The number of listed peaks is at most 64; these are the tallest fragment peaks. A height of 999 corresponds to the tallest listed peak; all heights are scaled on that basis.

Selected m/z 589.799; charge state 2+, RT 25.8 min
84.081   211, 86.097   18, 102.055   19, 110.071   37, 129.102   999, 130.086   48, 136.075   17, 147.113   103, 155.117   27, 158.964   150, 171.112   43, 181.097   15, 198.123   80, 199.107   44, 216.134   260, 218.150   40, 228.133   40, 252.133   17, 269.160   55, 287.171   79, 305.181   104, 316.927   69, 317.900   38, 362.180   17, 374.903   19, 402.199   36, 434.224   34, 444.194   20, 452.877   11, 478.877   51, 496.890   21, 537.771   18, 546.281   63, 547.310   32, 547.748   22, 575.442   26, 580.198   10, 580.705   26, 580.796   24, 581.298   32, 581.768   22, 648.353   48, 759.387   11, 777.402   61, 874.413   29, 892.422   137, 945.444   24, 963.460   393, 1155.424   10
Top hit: SKADETLESAK [very strong]
Elemental formula: C48H83N13O21 | Monoisotopic mass: 1177.5826 Da | Intensity explained: 81% | Bonds covered: 10 of 10 | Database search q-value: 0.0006 | Neutral mass: 1177.583 Da | Stretches of unproven order: none
Annotated peaks: 129.102 y_1-H2O+ | 963.460 y_9+ | 216.134 b_2+ | 84.081 Imm-K-NH3 | 892.422 y_8+ | 305.181 y_3+ | 147.113 y_1+ | 198.123 b_2-H2O+ | 287.171 b_3+ | 546.281 y_10++ | 777.402 y_7+ | 269.160 b_3-H2O+ | 648.353 y_6+ | 130.086 y_1-NH3+ | 199.107 b_2-NH3+ | 218.150 y_2+ | 402.199 b_4+ | 434.224 y_4+ | 581.298 prec-H2O++ isotope | 547.310 y_5+ | 874.413 b_8+ | 945.444 y_9-H2O+ | 580.796 prec-H2O++ | 102.055 Imm-E | 86.097 Imm-L/I | 537.771 y_10-NH3++ | 759.387 y_7-H2O+

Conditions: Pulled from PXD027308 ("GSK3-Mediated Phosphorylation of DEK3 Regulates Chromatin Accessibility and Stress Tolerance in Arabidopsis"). The sample was taken from Arabidopsis thaliana. Recorded for this sample: material: seedling nuclei; time: 10 days old; genotype: DEK3 T313D-GFP (phospho-mimic); treatment: GFP immunoprecipitation; extract: anti-GFP pull-down of cross-linked nuclear extract. The protease here was trypsin. The fragmentation method was HCD, and the measurements were made on Q Exactive.